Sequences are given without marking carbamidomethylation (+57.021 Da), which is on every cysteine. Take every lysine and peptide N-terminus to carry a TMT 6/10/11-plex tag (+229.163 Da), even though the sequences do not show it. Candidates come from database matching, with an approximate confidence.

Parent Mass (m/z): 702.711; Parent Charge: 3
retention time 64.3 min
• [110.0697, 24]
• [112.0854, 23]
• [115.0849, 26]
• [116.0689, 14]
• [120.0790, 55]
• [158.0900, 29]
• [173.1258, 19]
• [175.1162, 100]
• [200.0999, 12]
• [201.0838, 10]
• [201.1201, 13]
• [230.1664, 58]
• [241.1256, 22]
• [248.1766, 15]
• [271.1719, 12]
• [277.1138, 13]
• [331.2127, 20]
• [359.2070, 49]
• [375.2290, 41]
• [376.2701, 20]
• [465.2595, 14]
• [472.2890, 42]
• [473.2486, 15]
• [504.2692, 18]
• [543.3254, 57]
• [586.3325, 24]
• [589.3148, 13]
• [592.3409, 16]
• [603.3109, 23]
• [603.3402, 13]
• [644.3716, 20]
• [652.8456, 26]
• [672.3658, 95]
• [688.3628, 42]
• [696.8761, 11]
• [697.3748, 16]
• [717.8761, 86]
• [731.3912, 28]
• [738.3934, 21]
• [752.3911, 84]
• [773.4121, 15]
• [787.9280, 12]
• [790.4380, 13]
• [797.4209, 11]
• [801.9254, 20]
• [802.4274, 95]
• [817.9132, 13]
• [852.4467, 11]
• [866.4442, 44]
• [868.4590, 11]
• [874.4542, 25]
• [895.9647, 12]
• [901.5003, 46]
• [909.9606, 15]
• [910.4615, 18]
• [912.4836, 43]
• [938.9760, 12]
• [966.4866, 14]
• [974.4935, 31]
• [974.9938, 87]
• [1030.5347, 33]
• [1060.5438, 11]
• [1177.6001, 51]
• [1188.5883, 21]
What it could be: {"EIAETRFEVAQVESLR": 0.99}
Molecular formula: C89[13C]4H153N24[15N]O30
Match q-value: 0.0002
Source protein: Nucleoprotein TPR (Tpr, F6ZDS4)
Location: 1282-1297
Neutral mass: 2105.111 Da
Peak labels: 112.09 Imm-R-17, 120.08 Imm-F, 158.09 y1-17, 173.13 SL-28 internal, 175.12 y1, 200.10 AQ internal, 201.08 AE internal, 201.12 SL internal, 230.17 tag ion, 271.17 y2-17, 277.11 FE internal, 331.21 a1, 359.21 b1, 375.23 y3, 465.26 b6^2+, 472.29 b2, 504.27 y4, 543.33 b3, 603.31 b8^2+, 603.34 y5, 644.37 a4, 652.85 b9^2+, 672.37 b4, 688.36 b10^2+, 717.88 y12^2+, 731.39 y6, 752.39 b11^2+, 773.41 b5, 801.93 b12^2+, 802.43 y7, 817.91 y14^2+, 866.44 b13^2+, 874.45 y15^2+, 901.50 y8, 909.96 b14^2+, 910.46 b14^2+ iso1, 912.48 b6-17, 1030.53 y9, 1177.60 y10, 1188.59 b8-17

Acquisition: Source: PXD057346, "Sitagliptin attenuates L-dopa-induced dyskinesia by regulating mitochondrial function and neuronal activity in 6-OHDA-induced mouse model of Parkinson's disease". The origin of the sample is Mus musculus. Recorded for this sample: run type: fraction series; material: striatum; mixed conditions: vehicle + L-dopa and sitagliptin + L-dopa; fraction: fraction 11. The digesting enzyme was trypsin. The peptide ions were fragmented by HCD; the mass spectrometer was Orbitrap Exploris 240.